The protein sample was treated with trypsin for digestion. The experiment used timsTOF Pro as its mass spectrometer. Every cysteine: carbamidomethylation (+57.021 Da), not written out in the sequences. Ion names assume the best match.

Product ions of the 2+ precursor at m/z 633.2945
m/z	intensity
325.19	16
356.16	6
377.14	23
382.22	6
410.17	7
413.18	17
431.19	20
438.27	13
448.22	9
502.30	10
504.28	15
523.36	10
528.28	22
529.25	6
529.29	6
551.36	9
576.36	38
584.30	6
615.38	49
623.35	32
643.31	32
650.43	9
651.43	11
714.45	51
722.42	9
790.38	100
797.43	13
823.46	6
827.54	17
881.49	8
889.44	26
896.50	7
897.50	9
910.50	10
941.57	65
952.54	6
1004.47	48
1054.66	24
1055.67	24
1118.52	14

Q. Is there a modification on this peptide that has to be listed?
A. None.

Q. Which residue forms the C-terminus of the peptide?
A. Lysine, written K.

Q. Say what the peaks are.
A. 528.28 is y4 | 643.31 is y5 +D | 790.38 is y6 +F | 889.44 is y7 +V | 1004.47 is y8 +D | 1118.52 is y9 +N | 377.14 is b3 +FND | 410.17 is int(FDF)

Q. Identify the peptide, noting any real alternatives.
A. FNDVFDFFSK
Match confidence: near certain

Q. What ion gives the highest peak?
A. The peak at m/z 790.38 is the ion y6, which here means the last 6 residues (FDFFSK), charge 1+.

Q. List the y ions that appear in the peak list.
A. y4, y5, y6, y7, y8 and y9.

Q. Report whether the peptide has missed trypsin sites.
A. None.

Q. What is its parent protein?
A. RING-type domain-containing protein (XAT740_LOCUS21640, A0A814TLU0, Adineta ricciae), residues 233 to 242 (other genes whose proteins hold it: 1).